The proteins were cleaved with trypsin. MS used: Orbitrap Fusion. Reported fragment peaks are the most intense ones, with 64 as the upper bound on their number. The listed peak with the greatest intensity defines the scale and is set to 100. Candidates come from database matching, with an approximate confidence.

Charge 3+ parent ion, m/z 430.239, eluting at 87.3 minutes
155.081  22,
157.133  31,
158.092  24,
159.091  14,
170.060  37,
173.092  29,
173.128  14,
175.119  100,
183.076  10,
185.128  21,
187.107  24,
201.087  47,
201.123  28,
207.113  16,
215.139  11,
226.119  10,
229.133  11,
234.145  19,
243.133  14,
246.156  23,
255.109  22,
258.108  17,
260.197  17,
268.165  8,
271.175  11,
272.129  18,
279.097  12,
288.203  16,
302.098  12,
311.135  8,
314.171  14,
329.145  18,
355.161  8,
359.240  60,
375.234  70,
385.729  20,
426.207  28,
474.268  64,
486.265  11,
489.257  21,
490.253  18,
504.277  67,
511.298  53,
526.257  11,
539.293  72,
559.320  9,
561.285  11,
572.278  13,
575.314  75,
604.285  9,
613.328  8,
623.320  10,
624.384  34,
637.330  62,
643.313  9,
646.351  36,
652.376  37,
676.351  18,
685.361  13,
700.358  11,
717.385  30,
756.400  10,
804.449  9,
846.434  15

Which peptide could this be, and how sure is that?
- DRPGLLYDLAR (0.99)

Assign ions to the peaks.
m/z 175.119: y1+ +R
m/z 246.156: y2+ +A
m/z 359.240: y3+ +L
m/z 474.268: y4+ +D
m/z 637.330: y5+ +Y
m/z 426.207: b4+
m/z 539.293: b5+ +L
m/z 652.376: b6+ +L
m/z 158.092: y1-NH3+
m/z 255.109: b2-NH3+
m/z 511.298: a5+
m/z 624.384: a6+
m/z 268.165: int. PGL
Probably co-isolated: GAEALEAAAESIR (3+, m/z 429.89): b3+ 258.108, y2+ 288.203, b4+ 329.145, y3+ 375.234, y4+ 504.277, y5+ 575.314, y6+ 646.351, y7+ 717.385, y8+ 846.434